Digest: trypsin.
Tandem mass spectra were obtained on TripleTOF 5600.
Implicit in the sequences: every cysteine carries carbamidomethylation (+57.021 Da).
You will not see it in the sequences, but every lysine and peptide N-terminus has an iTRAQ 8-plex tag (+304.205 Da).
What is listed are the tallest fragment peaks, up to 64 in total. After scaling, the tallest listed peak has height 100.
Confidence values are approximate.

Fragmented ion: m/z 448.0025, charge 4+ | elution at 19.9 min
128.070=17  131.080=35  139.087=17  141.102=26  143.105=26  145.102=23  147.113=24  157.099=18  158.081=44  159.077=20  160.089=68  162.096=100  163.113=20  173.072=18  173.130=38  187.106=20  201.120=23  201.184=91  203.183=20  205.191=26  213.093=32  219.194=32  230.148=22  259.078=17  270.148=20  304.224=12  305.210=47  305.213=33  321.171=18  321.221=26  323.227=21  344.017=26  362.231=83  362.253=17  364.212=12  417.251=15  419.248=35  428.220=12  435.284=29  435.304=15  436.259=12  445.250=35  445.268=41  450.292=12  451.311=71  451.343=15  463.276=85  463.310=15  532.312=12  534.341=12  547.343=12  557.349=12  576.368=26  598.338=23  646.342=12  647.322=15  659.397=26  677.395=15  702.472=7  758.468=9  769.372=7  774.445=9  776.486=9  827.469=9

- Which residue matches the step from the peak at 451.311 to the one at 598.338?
  It works out to 147.027, which fits methionine (M) with oxidation (residue mass 147.035).

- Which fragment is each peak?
  305.210: cleaved tag, 362.231: b1, 428.220: y4^2, 435.284: a2, 445.268: b2-18, 451.311: y1, 463.276: b2, 576.368: b3, 598.338: y2, 659.397: b4-18, 677.395: b4, 758.468: b5-18, 776.486: b5

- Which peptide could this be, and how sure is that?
  GTITVSAQEM(ox)K, 0.98

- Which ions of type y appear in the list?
  y1, y2 and y4.

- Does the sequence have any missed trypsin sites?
  No.